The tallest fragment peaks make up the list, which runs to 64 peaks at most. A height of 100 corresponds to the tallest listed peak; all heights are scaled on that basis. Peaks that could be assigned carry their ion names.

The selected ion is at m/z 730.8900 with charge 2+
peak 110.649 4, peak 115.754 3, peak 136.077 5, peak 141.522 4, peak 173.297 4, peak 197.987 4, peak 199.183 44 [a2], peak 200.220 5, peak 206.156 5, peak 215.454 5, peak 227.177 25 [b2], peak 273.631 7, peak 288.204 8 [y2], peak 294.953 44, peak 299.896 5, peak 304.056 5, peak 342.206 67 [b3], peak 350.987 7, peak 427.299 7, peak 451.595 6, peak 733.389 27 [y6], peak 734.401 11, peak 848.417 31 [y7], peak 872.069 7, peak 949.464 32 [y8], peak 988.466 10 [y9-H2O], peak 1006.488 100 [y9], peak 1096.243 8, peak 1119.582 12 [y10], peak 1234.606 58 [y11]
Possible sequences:
- LLDLGTDSTQELR (99%)
Intensity explained: 74%
Bond coverage: 7 of 12
Observed mass: 1459.765 Da
Residues the ladder does not order: S8-E11, L12-R13

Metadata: This one is from Homo sapiens. Fragmentation = HCD.